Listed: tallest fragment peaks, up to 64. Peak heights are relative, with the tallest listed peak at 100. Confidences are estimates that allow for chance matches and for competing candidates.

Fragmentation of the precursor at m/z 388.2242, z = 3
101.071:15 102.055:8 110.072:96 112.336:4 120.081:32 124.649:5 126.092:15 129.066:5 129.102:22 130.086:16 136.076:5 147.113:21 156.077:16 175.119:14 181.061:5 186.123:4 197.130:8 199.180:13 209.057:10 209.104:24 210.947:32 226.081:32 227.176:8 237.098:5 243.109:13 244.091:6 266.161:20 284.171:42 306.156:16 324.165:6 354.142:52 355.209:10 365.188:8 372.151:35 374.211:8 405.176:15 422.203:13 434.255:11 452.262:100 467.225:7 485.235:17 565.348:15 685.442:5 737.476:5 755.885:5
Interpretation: ENQLILPAHK (99%)
Modified residues: none | Precursor mass error: +0.1 ppm | Source protein: Uroporphyrinogen-III synthase (hemD, P21248) | Order taken from the database: E1-N2
Fragment matches:
- y4, 452.262
- immonium H, 110.072
- b3-H2O, 354.142
- y2, 284.171
- b3, 372.151
- b2-H2O, 226.081
- internal-AH, 209.104
- y1-H2O, 129.102
- y1, 147.113
- y2-H2O, 266.161
- b4, 485.235
- y1-NH3, 130.086
- internal-PAH, 306.156
- immonium Q, 101.071
- y5, 565.348
- internal-NQ, 243.109
- internal-LI-CO, 199.180
- y3, 355.209
- a1, 102.055
- internal-LI, 227.176
- b4-H2O, 467.225
- b2, 244.091

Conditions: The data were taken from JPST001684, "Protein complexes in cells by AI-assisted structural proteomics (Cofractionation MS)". The specimen is from Bacillus subtilis subsp. subtilis str. 168. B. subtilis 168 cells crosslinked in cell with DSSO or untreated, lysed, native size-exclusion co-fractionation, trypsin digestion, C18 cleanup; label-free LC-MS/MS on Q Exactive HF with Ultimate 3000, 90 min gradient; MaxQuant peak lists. Experimental condition: strain: 168. The protein sample was treated with trypsin for digestion.